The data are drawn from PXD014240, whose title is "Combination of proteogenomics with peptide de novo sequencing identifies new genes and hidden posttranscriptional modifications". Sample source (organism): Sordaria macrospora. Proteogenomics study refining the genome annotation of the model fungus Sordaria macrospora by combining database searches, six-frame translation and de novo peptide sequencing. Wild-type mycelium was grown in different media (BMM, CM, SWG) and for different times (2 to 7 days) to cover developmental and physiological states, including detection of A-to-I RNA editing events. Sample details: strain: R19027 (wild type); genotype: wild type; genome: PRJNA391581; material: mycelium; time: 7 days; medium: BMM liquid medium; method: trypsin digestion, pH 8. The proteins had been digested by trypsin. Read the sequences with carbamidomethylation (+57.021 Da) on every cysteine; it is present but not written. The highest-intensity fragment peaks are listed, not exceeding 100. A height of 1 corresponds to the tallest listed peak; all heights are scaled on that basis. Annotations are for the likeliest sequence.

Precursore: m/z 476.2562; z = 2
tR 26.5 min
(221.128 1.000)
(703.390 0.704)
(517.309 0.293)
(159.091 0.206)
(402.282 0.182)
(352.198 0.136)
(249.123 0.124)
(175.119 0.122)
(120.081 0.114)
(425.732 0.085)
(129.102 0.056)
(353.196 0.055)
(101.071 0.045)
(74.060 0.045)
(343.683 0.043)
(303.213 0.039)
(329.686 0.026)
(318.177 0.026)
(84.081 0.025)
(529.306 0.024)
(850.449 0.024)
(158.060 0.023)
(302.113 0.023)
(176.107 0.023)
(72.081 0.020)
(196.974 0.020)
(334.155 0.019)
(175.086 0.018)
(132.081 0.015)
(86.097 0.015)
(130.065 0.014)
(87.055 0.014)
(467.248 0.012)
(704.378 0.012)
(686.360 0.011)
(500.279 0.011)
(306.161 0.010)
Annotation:
* 175.119 = y1
* 303.213 = y2
* 402.282 = y3
* 517.309 = y4
* 703.390 = y5
* 352.198 = y5 2+
* 850.449 = y6
* 425.732 = y6 2+
* 249.123 = b2
* 500.279 = y4-NH3
* 686.360 = y5-NH3
* 343.683 = y5-NH3 2+
* 74.060 = a1
* 221.128 = a2
* 467.248 = prec-H2O 2+
* 302.113 = internal-WD
* 306.161 = internal-FW-CO
* 334.155 = internal-FW
* 72.081 = imm. V
* 84.081 = imm. K-NH3
* 120.081 = imm. F
* 159.091 = imm. W
Suggested sequence: TFWDVKR 0.99
Mods: none; Calculated monoisotopic mass: 950.4974 Da; From protein: Glycosyl transferase family 1 domain-containing protein (SMACR_05699, A0A8S8ZNX9); Taxon: Sordaria macrospora; Measured neutral mass: 950.498 Da; Order not fixed by the main ion series: none